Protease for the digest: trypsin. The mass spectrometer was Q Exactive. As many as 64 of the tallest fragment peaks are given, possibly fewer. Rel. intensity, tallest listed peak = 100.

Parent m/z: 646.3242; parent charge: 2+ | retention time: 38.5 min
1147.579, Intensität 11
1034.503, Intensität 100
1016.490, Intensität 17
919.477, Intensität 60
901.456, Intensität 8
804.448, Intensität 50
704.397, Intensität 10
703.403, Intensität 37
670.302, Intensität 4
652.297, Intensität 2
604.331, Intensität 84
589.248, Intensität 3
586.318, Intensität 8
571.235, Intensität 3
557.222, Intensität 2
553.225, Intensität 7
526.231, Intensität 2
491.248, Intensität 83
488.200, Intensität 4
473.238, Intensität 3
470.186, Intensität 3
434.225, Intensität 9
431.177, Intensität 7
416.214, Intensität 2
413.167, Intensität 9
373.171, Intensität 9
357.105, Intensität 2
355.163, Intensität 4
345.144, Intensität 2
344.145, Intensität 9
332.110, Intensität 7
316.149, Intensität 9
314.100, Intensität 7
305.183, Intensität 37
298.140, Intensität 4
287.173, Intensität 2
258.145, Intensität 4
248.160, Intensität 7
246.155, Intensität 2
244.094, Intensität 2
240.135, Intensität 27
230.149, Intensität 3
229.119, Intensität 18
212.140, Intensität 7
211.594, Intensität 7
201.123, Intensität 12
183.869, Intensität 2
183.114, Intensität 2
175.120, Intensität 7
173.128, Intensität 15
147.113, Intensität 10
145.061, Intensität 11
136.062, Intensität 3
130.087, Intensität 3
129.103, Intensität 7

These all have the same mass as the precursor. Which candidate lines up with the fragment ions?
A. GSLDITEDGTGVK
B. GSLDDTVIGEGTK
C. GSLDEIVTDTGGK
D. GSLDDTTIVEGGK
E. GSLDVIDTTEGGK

Answer B: GSLDDTVIGEGTK. Matched fragment ions of the b and y series: 7 for A, 16 for B, 7 for C, 11 for D and 8 for E.

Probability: 0.99
Matched peaks:
ion	m/z
y1-H2O+	129.103
y1-NH3+	130.087
b2+	145.061
y1+	147.113
internal-SL-CO	173.128
internal-SL-H2O	183.114
internal-SL	201.123
internal-LD	229.119
a3+	230.149
b3-H2O+	240.135
internal-GEG	244.094
y2+	248.160
b3+	258.145
y3-H2O+	287.173
internal-SLD-H2O	298.140
y3+	305.183
internal-DDT-H2O	314.100
internal-SLD	316.149
internal-DDT	332.110
internal-LDD	344.145
internal-GEGT	345.144
b4-H2O+	355.163
b4+	373.171
y4-H2O+	416.214
internal-SLDD	431.177
y4+	434.225
b5-H2O+	470.186
y5-H2O+	473.238
b5+	488.200
y5+	491.248
b6-H2O+	571.235
y6-H2O+	586.318
b6+	589.248
y6+	604.331
b7-H2O+	670.302
y7+	703.403
y8+	804.448
y9-H2O+	901.456
y9+	919.477
y10-H2O+	1016.490
y10+	1034.503
y11+	1147.579